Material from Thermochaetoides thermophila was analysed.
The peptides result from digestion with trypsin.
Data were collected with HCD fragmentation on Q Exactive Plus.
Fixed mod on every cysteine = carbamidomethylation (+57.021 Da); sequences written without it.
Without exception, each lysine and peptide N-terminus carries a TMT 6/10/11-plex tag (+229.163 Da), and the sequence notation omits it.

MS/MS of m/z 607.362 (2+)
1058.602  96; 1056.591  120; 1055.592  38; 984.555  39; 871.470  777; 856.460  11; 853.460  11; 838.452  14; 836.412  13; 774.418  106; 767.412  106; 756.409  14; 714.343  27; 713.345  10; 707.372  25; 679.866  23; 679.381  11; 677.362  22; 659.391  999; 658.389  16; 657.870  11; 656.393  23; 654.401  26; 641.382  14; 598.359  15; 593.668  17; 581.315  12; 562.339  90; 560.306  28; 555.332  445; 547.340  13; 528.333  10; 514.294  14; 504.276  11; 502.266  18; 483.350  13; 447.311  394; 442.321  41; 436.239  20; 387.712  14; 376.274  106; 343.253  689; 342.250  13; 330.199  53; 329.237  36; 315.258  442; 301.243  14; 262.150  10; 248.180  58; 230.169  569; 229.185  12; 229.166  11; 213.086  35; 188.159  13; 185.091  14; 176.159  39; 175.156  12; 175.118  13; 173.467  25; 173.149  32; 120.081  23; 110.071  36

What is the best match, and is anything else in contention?
IPDPN(deam)AK (confidence 99%)

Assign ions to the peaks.
185.09 [int(PD-CO)], 213.09 [int(PD)], 230.17 [whole tag], 315.26 [a(1)], 330.20 [y(4)^2], 343.25 [b(1)], 376.27 [y(1)], 387.71 [y(5)^2], 436.24 [y(6)^2], 447.31 [y(2)], 555.33 [b(3)], 562.34 [y(3)], 598.36 [parent-H2O^2], 641.38 [y(4)-H2O], 659.39 [y(4)], 756.41 [y(5)-H2O], 767.41 [b(5)], 774.42 [y(5)], 838.45 [b(6)], 853.46 [y(6)-H2O], 871.47 [y(6)]

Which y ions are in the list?
y1, y2, y3, y4, y5 and y6.

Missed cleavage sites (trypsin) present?
Zero missed sites.

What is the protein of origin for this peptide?
Calnexin-like protein (CTHT_0053590, G0SBH4, Chaetomium thermophilum), residues 282 to 288.